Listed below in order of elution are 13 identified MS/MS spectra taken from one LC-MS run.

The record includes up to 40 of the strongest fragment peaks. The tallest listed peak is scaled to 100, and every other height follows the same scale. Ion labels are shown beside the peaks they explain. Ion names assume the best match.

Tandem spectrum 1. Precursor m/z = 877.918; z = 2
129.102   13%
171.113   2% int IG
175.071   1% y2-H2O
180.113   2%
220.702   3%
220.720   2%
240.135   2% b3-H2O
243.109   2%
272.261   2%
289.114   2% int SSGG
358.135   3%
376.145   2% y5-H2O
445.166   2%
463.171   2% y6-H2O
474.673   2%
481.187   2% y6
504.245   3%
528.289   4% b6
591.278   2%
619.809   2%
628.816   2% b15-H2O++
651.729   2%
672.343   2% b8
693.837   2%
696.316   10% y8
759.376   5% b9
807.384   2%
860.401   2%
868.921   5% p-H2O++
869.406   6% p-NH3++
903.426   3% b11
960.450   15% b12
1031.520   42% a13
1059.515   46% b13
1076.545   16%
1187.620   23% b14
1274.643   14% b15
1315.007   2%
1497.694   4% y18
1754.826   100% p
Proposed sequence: GSIGGRGSSSGGVKSSGGSSS [0.90]
Chemical formula: C66H115N25O31 | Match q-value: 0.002

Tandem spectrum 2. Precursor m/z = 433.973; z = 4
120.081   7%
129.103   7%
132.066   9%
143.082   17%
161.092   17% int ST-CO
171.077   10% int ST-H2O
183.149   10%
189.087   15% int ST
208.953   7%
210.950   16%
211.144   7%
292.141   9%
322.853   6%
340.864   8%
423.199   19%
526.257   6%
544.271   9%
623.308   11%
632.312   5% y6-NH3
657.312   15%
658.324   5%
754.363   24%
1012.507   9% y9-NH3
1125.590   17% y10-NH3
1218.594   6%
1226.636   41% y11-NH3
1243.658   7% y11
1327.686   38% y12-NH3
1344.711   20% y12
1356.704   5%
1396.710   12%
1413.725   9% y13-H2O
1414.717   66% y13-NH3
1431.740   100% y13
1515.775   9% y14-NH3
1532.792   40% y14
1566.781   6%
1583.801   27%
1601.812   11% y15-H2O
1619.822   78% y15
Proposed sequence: (ac)-ASTSTTIRSHSSSRRG [0.90]
Chemical formula: C67H117N27O27 | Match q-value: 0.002

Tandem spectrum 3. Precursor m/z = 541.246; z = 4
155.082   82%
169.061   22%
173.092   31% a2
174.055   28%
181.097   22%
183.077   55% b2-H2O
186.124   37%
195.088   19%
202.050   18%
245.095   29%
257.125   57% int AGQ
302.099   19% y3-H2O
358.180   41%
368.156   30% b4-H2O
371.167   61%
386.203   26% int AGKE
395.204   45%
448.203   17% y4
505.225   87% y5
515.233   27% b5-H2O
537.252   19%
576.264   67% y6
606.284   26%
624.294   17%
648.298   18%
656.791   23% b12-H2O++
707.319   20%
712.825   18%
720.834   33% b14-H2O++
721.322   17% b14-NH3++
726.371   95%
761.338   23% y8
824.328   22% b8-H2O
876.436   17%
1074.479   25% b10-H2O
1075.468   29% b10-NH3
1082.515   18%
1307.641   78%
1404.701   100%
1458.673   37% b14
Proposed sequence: EAGQFGHDIHHTAGQAGKEGD [0.90]
Chemical formula: C90H132N30O33 | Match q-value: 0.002

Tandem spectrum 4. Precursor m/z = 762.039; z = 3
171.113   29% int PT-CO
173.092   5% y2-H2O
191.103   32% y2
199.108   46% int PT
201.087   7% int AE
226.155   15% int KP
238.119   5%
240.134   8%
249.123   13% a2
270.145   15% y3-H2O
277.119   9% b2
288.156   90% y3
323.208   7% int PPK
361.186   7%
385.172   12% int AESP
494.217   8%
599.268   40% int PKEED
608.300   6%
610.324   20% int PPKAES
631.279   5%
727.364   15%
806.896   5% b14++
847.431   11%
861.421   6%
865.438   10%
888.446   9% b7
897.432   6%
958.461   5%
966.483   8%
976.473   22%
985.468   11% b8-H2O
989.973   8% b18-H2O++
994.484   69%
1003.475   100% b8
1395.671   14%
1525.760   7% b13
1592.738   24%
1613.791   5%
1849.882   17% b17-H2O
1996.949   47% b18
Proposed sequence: FEKPKEEDPPKAESPGTEPTA [0.90]
Chemical formula: C100H154N24O37 | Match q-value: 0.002

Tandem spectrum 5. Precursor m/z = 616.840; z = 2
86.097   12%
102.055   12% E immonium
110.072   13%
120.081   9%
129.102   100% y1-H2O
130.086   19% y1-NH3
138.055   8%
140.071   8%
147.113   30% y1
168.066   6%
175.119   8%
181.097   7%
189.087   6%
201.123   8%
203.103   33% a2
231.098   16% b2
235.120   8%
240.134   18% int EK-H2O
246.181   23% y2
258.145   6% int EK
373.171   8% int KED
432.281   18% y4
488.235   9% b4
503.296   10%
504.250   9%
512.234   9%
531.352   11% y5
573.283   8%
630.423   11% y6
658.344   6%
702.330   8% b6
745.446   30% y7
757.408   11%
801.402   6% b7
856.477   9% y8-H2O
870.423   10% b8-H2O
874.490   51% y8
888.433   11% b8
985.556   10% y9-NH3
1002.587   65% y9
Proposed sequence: TEKEDVVSVVK [0.99]
Chemical formula: C53H93N13O20 | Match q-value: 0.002

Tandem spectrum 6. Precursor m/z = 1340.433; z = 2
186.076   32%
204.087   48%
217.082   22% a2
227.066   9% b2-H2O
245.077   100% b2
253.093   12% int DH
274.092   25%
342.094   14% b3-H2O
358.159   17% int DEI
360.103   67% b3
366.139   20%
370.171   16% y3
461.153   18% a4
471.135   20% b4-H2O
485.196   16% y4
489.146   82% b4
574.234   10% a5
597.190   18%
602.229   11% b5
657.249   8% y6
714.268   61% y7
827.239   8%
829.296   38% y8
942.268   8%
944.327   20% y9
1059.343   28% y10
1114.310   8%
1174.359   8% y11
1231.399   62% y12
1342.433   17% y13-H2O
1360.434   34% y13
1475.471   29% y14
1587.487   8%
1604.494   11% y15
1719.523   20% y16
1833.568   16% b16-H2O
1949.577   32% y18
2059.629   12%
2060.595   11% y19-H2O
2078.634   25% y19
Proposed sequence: DEDEIEDDDEDEGDDDDGGDDHDV [0.99]
Chemical formula: C100H138N26O61 | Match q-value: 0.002

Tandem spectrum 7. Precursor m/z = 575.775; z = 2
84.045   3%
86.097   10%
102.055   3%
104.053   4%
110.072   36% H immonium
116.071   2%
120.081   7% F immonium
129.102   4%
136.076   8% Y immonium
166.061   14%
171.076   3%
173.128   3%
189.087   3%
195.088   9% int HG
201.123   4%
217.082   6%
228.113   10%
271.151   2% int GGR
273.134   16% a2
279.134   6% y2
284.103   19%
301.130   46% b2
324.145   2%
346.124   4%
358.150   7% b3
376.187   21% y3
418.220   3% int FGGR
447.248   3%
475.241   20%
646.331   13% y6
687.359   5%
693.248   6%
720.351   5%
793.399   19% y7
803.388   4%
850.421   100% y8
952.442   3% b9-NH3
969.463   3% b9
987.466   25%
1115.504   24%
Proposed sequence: YHGFGGRPPY [0.99]
Chemical formula: C55H71N15O13 | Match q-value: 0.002

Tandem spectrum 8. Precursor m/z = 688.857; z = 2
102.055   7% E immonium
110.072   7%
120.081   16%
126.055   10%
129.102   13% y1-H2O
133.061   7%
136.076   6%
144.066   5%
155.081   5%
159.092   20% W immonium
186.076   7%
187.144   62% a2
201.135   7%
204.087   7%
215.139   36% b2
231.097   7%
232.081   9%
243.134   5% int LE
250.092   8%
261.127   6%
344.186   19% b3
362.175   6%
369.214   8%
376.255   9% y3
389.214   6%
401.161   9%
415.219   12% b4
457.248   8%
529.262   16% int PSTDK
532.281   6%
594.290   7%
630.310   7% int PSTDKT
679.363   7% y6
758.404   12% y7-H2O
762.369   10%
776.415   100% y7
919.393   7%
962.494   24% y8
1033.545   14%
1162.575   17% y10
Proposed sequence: TLEAWPSTDKTK [0.99]
Chemical formula: C61H97N15O21 | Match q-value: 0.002

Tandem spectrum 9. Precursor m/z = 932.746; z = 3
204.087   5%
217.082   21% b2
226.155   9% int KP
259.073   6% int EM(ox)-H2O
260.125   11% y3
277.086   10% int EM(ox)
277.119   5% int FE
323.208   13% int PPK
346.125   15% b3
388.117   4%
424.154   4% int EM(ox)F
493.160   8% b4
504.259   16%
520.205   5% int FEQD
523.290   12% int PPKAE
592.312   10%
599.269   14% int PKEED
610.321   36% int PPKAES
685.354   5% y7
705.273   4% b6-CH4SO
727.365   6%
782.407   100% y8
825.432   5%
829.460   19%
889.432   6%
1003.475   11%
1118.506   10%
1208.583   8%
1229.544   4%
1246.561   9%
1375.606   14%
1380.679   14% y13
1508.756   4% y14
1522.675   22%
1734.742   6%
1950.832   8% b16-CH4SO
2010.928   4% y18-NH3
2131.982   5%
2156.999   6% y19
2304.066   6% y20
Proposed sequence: SEEM(ox)FEQDFEKPKEEDPPKAESPG [0.90]
Chemical formula: C120H178N28O47S | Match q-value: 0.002

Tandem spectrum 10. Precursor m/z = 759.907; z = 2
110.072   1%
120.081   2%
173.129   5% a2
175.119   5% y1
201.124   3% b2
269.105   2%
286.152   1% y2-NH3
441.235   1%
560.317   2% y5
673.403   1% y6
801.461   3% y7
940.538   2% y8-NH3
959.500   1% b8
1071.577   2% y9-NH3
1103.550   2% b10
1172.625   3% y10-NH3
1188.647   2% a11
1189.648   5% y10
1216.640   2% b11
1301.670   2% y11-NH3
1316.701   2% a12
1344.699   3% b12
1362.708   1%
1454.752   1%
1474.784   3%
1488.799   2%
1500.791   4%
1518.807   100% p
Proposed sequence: SLETMRQLGSLQR [0.99]
Chemical formula: C62H111N21O21S | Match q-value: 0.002

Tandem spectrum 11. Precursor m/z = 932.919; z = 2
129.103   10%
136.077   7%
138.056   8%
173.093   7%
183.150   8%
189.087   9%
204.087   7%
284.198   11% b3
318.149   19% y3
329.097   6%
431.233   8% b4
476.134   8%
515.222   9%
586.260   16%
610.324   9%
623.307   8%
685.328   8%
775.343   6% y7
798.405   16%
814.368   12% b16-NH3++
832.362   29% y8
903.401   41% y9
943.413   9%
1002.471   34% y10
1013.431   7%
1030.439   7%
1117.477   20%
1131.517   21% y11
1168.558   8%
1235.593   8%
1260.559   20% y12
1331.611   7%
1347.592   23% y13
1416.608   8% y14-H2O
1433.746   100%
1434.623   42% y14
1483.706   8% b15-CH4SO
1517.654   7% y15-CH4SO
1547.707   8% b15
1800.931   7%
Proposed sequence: LGIM(ox)SSEEVAGGREDPMA [0.90]
Chemical formula: C75H125N21O30S2 | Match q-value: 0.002

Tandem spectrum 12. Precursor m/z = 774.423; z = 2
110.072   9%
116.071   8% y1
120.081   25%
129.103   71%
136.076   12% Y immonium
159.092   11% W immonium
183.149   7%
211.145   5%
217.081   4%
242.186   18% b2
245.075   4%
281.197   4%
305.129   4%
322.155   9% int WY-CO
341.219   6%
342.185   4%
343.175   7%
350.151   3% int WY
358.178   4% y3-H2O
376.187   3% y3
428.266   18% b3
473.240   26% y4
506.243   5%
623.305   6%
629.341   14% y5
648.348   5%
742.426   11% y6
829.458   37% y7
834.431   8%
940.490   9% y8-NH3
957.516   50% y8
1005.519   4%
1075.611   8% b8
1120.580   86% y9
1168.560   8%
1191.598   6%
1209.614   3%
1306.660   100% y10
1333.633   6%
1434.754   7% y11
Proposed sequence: LKWYQSIRPPYP [0.99]
Chemical formula: C76H110N18O17 | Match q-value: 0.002

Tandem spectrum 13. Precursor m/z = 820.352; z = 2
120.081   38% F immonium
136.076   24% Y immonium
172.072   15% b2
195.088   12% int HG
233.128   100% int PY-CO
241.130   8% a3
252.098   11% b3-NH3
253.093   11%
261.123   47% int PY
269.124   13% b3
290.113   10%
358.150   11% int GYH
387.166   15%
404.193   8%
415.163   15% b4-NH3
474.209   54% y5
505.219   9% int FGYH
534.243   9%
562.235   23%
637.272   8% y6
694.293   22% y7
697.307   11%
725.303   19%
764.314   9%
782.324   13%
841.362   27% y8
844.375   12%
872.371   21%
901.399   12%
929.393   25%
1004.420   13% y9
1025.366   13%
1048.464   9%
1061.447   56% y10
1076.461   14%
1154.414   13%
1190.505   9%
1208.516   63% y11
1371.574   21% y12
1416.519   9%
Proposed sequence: GNPYFGYFGYHGFGG [0.99]
Chemical formula: C81H94N18O20 | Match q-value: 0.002

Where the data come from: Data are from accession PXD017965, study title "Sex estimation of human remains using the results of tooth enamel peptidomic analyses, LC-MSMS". In terms of species, the sample is from Homo sapiens. Conditions of this sample: material: tooth enamel (archaeological remains). The peptides were measured without protease digestion. The instrument was Q Exactive.